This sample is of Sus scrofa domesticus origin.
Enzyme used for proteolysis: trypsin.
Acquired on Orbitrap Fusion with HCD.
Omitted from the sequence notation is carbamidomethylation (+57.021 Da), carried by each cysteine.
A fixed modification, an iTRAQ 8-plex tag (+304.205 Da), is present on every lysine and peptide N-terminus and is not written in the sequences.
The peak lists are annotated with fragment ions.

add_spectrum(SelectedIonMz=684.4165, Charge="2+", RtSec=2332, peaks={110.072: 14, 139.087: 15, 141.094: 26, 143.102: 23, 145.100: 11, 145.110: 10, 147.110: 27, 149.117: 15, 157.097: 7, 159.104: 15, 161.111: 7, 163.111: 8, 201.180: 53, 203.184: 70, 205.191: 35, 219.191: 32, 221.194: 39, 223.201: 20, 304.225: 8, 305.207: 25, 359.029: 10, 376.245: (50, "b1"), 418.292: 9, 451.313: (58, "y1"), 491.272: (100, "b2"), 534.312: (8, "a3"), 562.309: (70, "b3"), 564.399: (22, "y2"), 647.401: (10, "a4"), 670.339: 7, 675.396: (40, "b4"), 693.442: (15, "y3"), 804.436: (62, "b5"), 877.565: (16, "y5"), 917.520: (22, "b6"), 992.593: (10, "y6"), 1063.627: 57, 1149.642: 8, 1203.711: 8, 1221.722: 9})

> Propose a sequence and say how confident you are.
1. ADAIEIK (0.98)